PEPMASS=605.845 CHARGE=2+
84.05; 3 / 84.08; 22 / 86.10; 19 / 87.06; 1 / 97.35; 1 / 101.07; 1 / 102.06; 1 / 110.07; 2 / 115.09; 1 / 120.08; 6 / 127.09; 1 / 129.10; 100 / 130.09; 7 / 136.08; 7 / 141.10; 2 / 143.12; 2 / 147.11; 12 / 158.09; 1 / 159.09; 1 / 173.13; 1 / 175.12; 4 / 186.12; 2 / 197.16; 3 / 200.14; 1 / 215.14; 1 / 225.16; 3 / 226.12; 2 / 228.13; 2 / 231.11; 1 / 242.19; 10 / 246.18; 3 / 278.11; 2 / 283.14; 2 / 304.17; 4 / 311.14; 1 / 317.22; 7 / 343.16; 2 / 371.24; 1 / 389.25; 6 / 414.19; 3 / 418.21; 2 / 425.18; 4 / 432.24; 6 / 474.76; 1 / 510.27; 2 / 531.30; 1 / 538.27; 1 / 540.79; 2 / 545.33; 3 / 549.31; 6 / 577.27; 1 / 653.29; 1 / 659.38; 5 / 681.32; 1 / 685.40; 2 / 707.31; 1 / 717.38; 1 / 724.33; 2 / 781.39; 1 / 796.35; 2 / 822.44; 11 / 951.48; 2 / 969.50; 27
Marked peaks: 147.11 y1 | 246.18 y2 | 317.22 y3 | 432.24 y4 | 545.33 y5 | 659.38 y6 | 822.44 y7 | 969.50 y8 | 549.31 y9 2+ | 242.19 b2 | 389.25 b3 | 129.10 y1-H2O | 130.09 y1-NH3 | 540.79 y9-NH3 2+ | 225.16 b2-NH3 | 371.24 b3-H2O | 200.14 internal NI-CO | 228.13 internal NI | 278.11 internal YN | 283.14 internal FY-CO | 311.14 internal FY | 343.16 internal NID | 425.18 internal FYN | 538.27 internal FYNI | 84.08 Imm-K-NH3 | 86.10 Imm-L/I | 87.06 Imm-N | 120.08 Imm-F | 136.08 Imm-Y
What it could be: {"LKFYNIDAVK": "high, 99%"}
Modified residues: none | Chemical formula: C58H91N13O15 | Matched intensity: 82% | Residues whose order the peaks leave open: none

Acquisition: The sample comes from Moorella thermoacetica ATCC 39073. Conditions of this sample: strain: ATCC 39073; material: spores; treatment: sporulation at 55 °C; medium: meat liver agar; extract: total spore protein extract. Digestion: trypsin. Measured on Exactive Plus (HCD).